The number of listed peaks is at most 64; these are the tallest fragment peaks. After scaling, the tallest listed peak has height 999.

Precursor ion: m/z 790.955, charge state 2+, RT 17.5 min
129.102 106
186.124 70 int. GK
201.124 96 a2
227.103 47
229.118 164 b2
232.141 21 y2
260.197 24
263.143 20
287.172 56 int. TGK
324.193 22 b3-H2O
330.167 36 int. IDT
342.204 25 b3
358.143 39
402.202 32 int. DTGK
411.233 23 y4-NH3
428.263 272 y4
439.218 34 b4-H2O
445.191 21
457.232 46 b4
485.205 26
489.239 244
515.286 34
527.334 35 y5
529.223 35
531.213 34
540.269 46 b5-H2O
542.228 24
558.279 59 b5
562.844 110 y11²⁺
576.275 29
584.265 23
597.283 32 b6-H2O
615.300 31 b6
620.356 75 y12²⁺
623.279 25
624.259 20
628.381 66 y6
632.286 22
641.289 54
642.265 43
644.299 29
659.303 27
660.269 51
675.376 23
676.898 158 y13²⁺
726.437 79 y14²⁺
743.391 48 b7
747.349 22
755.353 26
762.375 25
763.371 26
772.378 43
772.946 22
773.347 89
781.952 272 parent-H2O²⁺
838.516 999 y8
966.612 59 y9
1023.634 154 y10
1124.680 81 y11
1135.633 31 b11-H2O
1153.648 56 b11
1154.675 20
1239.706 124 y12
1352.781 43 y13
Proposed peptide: EVIDTGKPITVPVGR
Match confidence: 0.99
Modified residues: none
Intensity explained: 73%
Bond coverage: 11 of 14
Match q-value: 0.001
Observed mass: 1579.895 Da
Stretches of unproven order: P8-I9, P12-V13, G14-R15

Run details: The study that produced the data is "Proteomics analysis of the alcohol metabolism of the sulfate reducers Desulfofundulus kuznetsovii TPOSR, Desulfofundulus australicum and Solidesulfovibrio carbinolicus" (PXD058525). Conditions of this sample: organism: Desulfofundulus kuznetsovii; strain: TPOSR; material: cells; genotype: wild type; treatment: electron donor: lactate (control); dose: 20 mM; time: mid-exponential phase; setting: 55 °C. The digest was prepared with trypsin. The fragmentation method was HCD, and the measurements were made on Orbitrap Exploris 480.